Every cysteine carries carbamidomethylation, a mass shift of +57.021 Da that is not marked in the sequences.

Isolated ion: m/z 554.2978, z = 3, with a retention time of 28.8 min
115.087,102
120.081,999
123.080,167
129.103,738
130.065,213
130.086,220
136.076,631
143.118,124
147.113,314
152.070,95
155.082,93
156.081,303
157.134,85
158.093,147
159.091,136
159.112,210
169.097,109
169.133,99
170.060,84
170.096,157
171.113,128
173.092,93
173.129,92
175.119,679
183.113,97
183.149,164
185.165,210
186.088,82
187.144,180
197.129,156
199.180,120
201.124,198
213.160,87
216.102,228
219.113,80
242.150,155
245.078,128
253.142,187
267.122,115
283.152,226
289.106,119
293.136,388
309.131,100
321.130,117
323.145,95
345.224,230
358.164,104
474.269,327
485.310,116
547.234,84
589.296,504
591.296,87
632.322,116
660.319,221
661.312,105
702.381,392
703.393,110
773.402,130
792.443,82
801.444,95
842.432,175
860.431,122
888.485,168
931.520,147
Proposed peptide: M(ox)NRELISVIDEIGR 0.99
Modifications: oxidation on M1
Formula: C69H121N21O24S
Monoisotopic mass: 1659.8614 Da
Error: +6.1 ppm
Backbone bonds with an ion: 9 of 13
Species: Nitrospira moscoviensis
Measured neutral mass: 1659.872 Da
Matched peaks:
158.093: y1-NH3
175.119: y1
345.224: y3
358.164: IDE internal
474.269: y4
547.234: b4
589.296: y5
632.322: a5
660.319: b5
702.381: y6
773.402: b6
801.444: y7
842.432: b7-H2O
860.431: b7
888.485: y8

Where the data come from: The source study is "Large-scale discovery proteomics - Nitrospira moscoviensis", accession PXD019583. Sample from Nitrospira moscoviensis. enzyme=trypsin. The instrument was Q Exactive.